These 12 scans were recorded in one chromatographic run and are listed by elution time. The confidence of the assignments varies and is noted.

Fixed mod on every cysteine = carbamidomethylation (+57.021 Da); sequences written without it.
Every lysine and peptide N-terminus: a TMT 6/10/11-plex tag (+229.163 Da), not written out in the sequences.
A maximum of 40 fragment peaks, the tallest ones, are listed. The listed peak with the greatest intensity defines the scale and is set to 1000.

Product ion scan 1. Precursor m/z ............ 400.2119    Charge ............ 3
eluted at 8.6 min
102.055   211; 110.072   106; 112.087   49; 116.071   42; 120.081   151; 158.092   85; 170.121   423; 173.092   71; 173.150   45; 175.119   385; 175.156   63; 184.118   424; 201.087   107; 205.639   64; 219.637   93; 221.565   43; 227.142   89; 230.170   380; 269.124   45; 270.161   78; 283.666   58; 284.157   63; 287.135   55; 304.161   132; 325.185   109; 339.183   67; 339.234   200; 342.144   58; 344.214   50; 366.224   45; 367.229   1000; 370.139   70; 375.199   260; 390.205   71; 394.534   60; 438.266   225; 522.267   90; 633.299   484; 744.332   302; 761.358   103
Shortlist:
1. HAE(-h2o)QFAER - probable, 85%
2. other - unlikely, 15%
PTMs: dehydration on E3
Formula: C50[13C]4H80N15[15N]O15
Calculated monoisotopic mass: 1197.6094 Da
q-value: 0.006
From protein: Bacterioferritin (DQK91_16975, A0A6P1ZEG7)
Taxon: Oceanidesulfovibrio marinus
Observed mass: 1197.614 Da
Fragment assignments:
imm E 102.055
imm H 110.072
imm R-NH3 112.087
imm F 120.081
y1-NH3 158.092
internal-AE-CO 173.092
y1 175.119
b1++ 184.118
internal-AE 201.087
b2++ 219.637
intact tag 230.170
y2-NH3 287.135
y2 304.161
b4++ 339.183
a1 339.234
b1 367.229
y3 375.199
parent-NH3+++ 394.534
b2 438.266
y4 522.267
y5-NH3 633.299
y6-NH3 744.332
y6 761.358

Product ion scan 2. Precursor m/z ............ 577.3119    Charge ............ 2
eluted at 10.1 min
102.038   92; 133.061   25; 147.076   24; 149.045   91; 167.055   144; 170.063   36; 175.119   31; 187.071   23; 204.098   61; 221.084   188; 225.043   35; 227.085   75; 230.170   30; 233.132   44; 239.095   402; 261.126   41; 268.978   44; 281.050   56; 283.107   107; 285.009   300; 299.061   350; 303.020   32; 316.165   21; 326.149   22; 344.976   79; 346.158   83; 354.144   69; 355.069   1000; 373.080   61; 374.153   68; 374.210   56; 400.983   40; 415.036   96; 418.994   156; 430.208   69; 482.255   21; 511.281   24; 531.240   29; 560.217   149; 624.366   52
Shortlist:
1. HDELPSAR - unlikely, 25%
2. other - likely, 75%
Observed mass: 1152.609 Da
Fragment assignments:
y1 175.119
intact tag 230.170
y3-NH3 316.165
b2 482.255

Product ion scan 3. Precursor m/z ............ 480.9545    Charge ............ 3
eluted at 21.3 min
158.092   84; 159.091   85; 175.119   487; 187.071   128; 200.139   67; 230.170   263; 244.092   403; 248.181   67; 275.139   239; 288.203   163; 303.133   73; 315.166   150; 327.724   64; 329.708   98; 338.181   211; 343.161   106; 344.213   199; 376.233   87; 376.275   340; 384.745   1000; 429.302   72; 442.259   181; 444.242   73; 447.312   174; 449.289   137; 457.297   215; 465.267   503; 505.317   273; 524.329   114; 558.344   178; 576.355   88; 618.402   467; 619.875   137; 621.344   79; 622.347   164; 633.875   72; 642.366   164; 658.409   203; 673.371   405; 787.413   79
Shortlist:
1. NITN(deam)NIRPIR - confident, 99%
PTMs: deamidation on N4
Formula: C59[13C]4H110N19[15N]O18
Calculated monoisotopic mass: 1439.8412 Da
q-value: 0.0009
Observed mass: 1439.842 Da
Fragment assignments:
y1-NH3 158.092
y1 175.119
intact tag 230.170
y2 288.203
y5++ 327.724
internal-N(deam)NI 343.161
b1 344.213
y6-NH3++ 376.233
y6++ 384.745
a2 429.302
y7++ 442.259
b2 457.297
y4-NH3 524.329
b3 558.344
b9++ 633.875
b4 673.371
b5 787.413

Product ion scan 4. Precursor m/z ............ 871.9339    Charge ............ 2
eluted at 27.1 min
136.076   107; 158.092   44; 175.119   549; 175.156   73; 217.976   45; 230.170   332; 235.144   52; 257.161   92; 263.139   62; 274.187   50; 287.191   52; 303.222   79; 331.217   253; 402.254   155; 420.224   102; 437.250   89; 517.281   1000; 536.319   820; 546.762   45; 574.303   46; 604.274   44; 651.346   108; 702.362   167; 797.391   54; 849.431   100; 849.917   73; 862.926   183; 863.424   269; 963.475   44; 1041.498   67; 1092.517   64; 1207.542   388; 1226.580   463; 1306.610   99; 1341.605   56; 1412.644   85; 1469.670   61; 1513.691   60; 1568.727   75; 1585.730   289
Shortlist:
1. TADGQFNEDVYVR - confident, 99%
PTMs: only the fixed ones
Formula: C73[13C]4H116N19[15N]O26
Calculated monoisotopic mass: 1741.8474 Da
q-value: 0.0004
From protein: Flagellar hook-associated protein 3 (flgL, A0ABX6NL50)
Taxon: Oceanidesulfovibrio marinus
Observed mass: 1741.853 Da
Fragment assignments:
imm Y 136.076
y1-NH3 158.092
y1 175.119
intact tag 230.170
internal-VY-CO 235.144
y2-NH3 257.161
internal-VY 263.139
y2 274.187
a1 303.222
b1 331.217
b2 402.254
y3-NH3 420.224
y3 437.250
b3 517.281
y4 536.319
b4 574.303
y5 651.346
b5 702.362
b6 849.431
parent-H2O++ 862.926
parent-NH3++ 863.424
b7 963.475
y8 1041.498
b8 1092.517
b9 1207.542
y10 1226.580
b10 1306.610
y11 1341.605
y12 1412.644
b11 1469.670

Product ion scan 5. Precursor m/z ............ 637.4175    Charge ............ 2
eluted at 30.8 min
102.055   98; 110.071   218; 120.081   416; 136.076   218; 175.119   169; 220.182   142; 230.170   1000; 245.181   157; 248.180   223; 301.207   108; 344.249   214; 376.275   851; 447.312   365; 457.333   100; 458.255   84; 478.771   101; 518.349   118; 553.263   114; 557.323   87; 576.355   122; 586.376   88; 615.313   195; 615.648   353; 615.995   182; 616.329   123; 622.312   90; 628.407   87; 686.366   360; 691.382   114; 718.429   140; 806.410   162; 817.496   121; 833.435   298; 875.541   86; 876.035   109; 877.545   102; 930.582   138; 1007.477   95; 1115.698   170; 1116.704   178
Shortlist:
1. ATAIVNVK - possible, 45%
2. other - possible, 55%
Observed mass: 1272.820 Da
Fragment assignments:
intact tag 230.170
b1 301.207
y1 376.275
y2-H2O 457.333
b4 586.376
parent-H2O++ 628.407

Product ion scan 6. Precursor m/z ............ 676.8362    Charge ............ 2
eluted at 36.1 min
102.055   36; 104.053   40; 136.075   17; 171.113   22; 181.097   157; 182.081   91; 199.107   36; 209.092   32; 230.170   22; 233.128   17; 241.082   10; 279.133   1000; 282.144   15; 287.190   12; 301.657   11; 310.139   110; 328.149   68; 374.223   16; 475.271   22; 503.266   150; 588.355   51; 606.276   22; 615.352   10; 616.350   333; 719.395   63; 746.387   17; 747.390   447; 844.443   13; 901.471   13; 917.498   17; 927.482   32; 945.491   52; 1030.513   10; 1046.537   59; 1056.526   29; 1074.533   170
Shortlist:
1. GSEIMPTEPY - confident, 99%
PTMs: only the fixed ones
Formula: C57[13C]4H94N11[15N]O20S
Calculated monoisotopic mass: 1351.6533 Da
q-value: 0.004
From protein: Adenylyl-sulfate reductase subunit alpha (DQK91_00230, A0A6P1ZPA3)
Taxon: Oceanidesulfovibrio marinus
Observed mass: 1351.658 Da
Fragment assignments:
imm E 102.055
imm M 104.053
imm Y 136.075
internal-PT-CO 171.113
internal-PT-H2O 181.097
y1 182.081
internal-PT 199.107
intact tag 230.170
y2 279.133
b1 287.190
internal-PTE-H2O 310.139
internal-PTE 328.149
b2 374.223
a3 475.271
b3 503.266
a4 588.355
y5 606.276
b4 616.350
a5 719.395
b5 747.390
b6 844.443
a7 917.498
b7-H2O 927.482
b7 945.491
a8 1046.537
b8-H2O 1056.526
b8 1074.533

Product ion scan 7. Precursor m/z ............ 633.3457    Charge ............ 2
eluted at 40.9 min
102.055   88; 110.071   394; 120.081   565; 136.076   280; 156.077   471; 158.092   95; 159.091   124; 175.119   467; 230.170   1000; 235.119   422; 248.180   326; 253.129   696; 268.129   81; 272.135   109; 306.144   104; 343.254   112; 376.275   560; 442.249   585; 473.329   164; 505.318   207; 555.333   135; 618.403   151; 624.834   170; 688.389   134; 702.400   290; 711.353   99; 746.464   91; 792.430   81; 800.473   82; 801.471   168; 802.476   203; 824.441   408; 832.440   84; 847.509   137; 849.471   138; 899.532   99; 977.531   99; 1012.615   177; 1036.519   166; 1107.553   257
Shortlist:
1. PDIFFQNR - confident, 99%
PTMs: only the fixed ones
Formula: C56[13C]4H89N14[15N]O15
Calculated monoisotopic mass: 1264.6767 Da
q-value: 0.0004
From protein: Pyruvate:ferredoxin oxidoreductase (nifJ, A0ABX6NC80)
Taxon: Oceanidesulfovibrio marinus
Observed mass: 1264.677 Da
Fragment assignments:
imm F 120.081
y1-NH3 158.092
y1 175.119
intact tag 230.170
y2-NH3 272.135
b2 442.249
b3 555.333
parent-NH3++ 624.834
b4 702.400
y5 711.353
y6 824.441
b5 849.471
b6 977.531

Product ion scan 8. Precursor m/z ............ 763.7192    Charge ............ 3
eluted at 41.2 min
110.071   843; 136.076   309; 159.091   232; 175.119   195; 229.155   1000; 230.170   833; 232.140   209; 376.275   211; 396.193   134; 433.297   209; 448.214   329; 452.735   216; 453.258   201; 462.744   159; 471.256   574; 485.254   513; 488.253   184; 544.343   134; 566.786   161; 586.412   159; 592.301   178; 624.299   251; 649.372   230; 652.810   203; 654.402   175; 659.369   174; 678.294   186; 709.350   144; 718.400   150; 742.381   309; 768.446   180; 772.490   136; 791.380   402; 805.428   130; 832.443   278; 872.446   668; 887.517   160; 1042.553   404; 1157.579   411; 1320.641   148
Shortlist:
1. LM(ox)LDNHYN(deam)GLPVIDSEGR - confident, 99%
PTMs: oxidation on M2 and deamidation on N8
Formula: C96[13C]4H158N25[15N]O33S
Calculated monoisotopic mass: 2288.1310 Da
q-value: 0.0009
From protein: CBS domain-containing protein (DQK91_06750, A0A6P1ZIB9)
Taxon: Oceanidesulfovibrio marinus
Observed mass: 2288.136 Da
Fragment assignments:
imm H 110.071
imm Y 136.076
y1 175.119
intact tag 230.170
y2 232.140
y4 448.214
b6++ 485.254
b7++ 566.786
b8++ 624.299
b9++ 652.810
b4-CH4SO 654.402
b10++ 709.350
b4 718.400
parent-CH4SO+++ 742.381
b5-CH4SO 768.446
b5 832.443
y8 872.446
y10 1042.553
y11 1157.579
y12 1320.641

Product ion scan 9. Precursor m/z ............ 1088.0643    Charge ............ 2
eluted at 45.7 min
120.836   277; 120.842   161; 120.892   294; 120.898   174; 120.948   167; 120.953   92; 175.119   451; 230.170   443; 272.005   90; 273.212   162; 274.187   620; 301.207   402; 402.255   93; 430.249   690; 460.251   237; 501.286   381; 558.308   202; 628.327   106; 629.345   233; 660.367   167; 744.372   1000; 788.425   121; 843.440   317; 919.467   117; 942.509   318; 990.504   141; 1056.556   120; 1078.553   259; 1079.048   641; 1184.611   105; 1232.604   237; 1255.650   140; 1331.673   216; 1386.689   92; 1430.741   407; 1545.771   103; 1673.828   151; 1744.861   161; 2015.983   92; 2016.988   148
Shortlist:
1. AEAGADVVNQAMQSIGEVR with an M+1 precursor - confident, 99%
PTMs: only the fixed ones
Formula: C87[13C]4H153N26[15N]O32S
Calculated monoisotopic mass: 2173.1000 Da
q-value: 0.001
Observed mass: 2174.114 Da (M+1 peak)
Fragment assignments:
y1 175.119
intact tag 230.170
a1 273.212
y2 274.187
b1 301.207
a2 402.255
b2 430.249
y4 460.251
b3 501.286
b4 558.308
b5 629.345
y6 660.367
b6 744.372
y7 788.425
b7 843.440
y8 919.467
b8 942.509
y9 990.504
b9 1056.556
parent-H2O++ 1078.553
parent-NH3++ 1079.048
b10 1184.611
y11 1232.604
b11 1255.650
y12 1331.673
b12 1386.689
y13 1430.741
y14 1545.771
y16 1673.828
y17 1744.861

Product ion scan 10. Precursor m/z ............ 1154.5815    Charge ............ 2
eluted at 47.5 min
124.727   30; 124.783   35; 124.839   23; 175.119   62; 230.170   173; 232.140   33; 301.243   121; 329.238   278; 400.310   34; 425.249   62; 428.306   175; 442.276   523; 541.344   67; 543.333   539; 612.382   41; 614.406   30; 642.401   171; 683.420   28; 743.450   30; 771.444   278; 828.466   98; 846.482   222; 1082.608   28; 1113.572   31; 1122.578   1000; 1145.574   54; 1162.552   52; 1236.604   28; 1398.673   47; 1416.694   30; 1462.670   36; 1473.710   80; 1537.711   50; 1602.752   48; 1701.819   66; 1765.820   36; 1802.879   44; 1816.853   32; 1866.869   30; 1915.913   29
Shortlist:
1. VVDVEGPM(ox)GW(diox)DYAAVPLGR - probable, 85%
2. other - unlikely, 15%
PTMs: oxidation on M8 and dioxidation on W10
Formula: C100[13C]4H159N24[15N]O32S
Calculated monoisotopic mass: 2307.1408 Da
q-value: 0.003
From protein: Bacteriocin (DQK91_03030, A0A6P1ZMJ8)
Taxon: Oceanidesulfovibrio marinus
Observed mass: 2307.148 Da
Fragment assignments:
y1 175.119
intact tag 230.170
y2 232.140
a1 301.243
b1 329.238
a2 400.310
y4-NH3 425.249
b2 428.306
y4 442.276
y5 541.344
b3 543.333
y6 612.382
a4 614.406
b4 642.401
y7 683.420
a5 743.450
b5 771.444
b6 828.466
y8 846.482
parent-CH4SO++ 1122.578
parent-H2O++ 1145.574
y10-NH3 1162.552
y11 1236.604
b11-CH4SO 1398.673
y13-CH4SO 1416.694
b11 1462.670
y14-CH4SO 1473.710
y14 1537.711
y15-CH4SO 1602.752
y16-CH4SO 1701.819
y16 1765.820
b15-CH4SO 1802.879
y17-CH4SO 1816.853
b15 1866.869
y18-CH4SO 1915.913

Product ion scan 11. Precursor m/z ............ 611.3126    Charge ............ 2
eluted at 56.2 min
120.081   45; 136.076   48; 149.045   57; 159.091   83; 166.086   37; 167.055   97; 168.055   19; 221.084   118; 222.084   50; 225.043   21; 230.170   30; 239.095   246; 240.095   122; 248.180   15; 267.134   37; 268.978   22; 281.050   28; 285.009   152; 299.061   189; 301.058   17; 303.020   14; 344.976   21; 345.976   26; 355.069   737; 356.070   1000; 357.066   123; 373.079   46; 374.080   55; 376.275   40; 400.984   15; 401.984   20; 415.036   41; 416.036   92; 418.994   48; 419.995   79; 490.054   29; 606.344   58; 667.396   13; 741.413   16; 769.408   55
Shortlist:
1. TFQYWTF - likely, 65%
2. other - unlikely, 35%
Observed mass: 1220.611 Da
Fragment assignments:
imm F 120.081
imm Y 136.076
imm W 159.091
y1 166.086
intact tag 230.170
y2 267.134
b3 606.344
a4 741.413
b4 769.408

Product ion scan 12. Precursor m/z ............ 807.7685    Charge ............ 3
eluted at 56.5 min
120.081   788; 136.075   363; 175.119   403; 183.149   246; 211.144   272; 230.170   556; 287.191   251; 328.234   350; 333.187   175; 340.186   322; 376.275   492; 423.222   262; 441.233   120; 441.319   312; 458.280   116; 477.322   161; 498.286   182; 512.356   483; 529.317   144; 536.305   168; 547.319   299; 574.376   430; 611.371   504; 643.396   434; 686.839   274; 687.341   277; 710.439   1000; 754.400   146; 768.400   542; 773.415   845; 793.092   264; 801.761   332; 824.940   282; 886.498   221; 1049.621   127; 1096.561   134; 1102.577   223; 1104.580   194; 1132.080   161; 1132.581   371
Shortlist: unidentified
Observed mass: 2420.284 Da

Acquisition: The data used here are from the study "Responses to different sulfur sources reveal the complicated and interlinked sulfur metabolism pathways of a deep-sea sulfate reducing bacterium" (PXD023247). The specimen is from Oceanidesulfovibrio marinus. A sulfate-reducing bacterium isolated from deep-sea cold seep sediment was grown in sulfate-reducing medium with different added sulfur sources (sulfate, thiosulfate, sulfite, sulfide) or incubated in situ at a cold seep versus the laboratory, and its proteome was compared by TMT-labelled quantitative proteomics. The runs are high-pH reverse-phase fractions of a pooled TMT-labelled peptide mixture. Cells lysed by sonication in 8 M urea; reduced, alkylated, trypsin digested; TMT labelled, pooled; high-pH reverse-phase fractionation; nanoLC-MS/MS on Q Exactive Plus, NSI positive mode, data-dependent acquisition. Recorded for this sample: run type: fraction series; strain: CS1; material: cells. The digestion used trypsin. Measured on Q Exactive Plus (HCD).